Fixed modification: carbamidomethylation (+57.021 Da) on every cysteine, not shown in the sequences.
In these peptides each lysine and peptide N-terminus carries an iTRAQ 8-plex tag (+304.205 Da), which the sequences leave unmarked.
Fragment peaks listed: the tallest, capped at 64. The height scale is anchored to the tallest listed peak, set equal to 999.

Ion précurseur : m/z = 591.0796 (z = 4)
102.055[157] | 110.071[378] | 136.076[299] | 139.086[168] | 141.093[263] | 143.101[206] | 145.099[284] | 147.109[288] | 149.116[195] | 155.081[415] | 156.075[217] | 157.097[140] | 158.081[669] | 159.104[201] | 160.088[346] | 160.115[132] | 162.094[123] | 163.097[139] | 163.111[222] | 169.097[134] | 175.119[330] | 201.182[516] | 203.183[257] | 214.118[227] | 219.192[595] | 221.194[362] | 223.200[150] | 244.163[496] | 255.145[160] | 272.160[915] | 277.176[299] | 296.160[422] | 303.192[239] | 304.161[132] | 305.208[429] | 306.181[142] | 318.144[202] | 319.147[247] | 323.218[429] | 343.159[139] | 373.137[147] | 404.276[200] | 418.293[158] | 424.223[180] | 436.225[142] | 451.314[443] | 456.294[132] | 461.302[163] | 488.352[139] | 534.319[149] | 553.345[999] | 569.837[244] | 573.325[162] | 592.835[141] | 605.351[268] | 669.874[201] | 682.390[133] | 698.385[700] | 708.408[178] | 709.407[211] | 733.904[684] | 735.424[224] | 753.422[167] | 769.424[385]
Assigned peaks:
y1	175.12
y4	456.29
y5	553.35
y5++	277.18
y6	682.39
y7	753.42
b4++	534.32
b5++	569.84
b6++	605.35
b7++	669.87
b8++	698.39
b9++	733.90
b10++	769.42
y2-NH3	255.15
internal AAA	214.12
internal AAAE	343.16
E immonium	102.06
Likeliest peptide: KNSEAAEGAAAAEPAIPR
P(correct): 0.99
Not ruled out: none
Mods: only the fixed ones
Chemical formula: C87[13C]14H169N29[15N]2O33
Monoisotopic mass: 2360.2909 Da
Error: -0.7 ppm
Backbone bonds with an ion: 12 of 17
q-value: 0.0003
From protein: Uncharacterized protein (C7M84_022486, A0A423U6K0)
Protein positions: 261-278

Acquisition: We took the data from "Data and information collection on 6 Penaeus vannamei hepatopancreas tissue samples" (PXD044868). Sample organism: Penaeus vannamei. Experimental condition: material: hepatopancreas; treatment: white spot syndrome virus infection; time: 12 h post infection. Proteins were subjected to digestion with trypsin. Spectrometer: Q Exactive HF.